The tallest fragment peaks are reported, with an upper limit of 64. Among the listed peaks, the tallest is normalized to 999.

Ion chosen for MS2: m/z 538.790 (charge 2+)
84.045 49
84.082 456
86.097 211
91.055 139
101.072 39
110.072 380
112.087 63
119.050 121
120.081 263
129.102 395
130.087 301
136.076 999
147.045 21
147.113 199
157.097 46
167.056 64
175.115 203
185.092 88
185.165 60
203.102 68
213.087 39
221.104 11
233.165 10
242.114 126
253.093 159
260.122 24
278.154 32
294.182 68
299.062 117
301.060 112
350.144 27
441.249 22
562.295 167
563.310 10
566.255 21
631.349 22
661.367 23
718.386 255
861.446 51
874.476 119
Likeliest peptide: TTGVGVGSSVGR (confidence 90%)
PTMs: none; Chemical formula: C43H77N15O17; Calculated mass: 1075.5622 Da; Explained intensity: 17%; Bond coverage: 5 of 11; Neutral mass: 1075.565 Da; Order not shown by the fragments: G7-R12
Fragment annotation:
112.087 imm R-NH3
185.092 b2-H2O
203.102 b2
242.114 b3-H2O
260.122 b3
562.295 y6
661.367 y7
718.386 y8
874.476 y10

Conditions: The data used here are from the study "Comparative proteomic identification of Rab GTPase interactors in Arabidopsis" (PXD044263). Sample source (organism): Arabidopsis thaliana. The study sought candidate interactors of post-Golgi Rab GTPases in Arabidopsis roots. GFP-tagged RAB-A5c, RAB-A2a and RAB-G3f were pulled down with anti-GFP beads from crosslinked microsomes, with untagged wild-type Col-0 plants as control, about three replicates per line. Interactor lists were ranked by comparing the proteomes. Sample conditions: strain: Col-0; material: roots; treatment: naphthyl acetic acid; dose: 5 µM; time: 3 days after treatment (17 days growth); medium: 0.3x Murashige and Skoog, 1% sucrose, liquid; extract: anti-GFP co-immunoprecipitation of crosslinked microsomes. Protease: trypsin. MS instrument: Q Exactive.